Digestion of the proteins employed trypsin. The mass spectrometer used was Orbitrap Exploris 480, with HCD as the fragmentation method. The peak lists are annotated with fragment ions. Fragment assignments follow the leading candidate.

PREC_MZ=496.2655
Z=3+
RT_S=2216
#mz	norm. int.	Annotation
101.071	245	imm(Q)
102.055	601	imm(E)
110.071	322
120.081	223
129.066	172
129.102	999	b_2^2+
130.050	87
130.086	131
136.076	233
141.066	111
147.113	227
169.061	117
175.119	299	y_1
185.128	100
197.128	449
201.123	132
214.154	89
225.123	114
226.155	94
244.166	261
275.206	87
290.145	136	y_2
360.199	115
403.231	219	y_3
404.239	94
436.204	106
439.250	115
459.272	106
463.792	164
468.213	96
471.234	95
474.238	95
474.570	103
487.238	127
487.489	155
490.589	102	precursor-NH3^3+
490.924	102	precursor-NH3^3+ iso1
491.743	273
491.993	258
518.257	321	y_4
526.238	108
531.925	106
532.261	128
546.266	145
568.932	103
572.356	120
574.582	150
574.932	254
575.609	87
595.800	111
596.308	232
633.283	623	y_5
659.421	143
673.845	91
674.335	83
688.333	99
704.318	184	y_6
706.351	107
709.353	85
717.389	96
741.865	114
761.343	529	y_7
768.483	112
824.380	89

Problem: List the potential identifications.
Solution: KKLVEQGADDIDR
Match confidence: almost certain

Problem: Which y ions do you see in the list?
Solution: y1, y2, y3, y4, y5, y6 and y7.

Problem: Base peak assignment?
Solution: Peak at m/z 129.102, assigned b_2^2+: the first 2 residues (KK), charge 2+.